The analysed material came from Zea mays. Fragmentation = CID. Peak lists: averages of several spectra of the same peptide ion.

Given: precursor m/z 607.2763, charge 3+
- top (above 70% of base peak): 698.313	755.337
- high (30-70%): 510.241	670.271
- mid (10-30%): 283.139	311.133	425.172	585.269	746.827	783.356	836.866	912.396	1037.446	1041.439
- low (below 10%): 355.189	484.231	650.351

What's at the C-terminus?
Arginine [R].

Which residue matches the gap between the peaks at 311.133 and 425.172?
The gap equals 114.039 and corresponds to asparagine (N), which has a residue mass of 114.043.

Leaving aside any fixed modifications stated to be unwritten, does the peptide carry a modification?
Yes. To report: carbamidomethylation on C10.

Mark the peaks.
  510.241 y4
  670.271 y5 +C[+57.0215]
  783.356 y6 +L
  912.396 y7 +E
  1041.439 y8 +E
  585.269 y9 2+ +K
  698.313 y11 2+ +PE
  755.337 y12 2+ +N
  836.866 y13 2+ +Y
  311.133 b2 +FY
  425.172 b3 +N
  1037.446 b8
  746.827 y12-NH3 2+
  283.139 a2
  355.189 internal PEK
  484.231 internal PEKE

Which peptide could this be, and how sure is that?
FYNPEKEELC[+57.0215]FMGR (0.99)

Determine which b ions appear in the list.
b2, b3 and b8.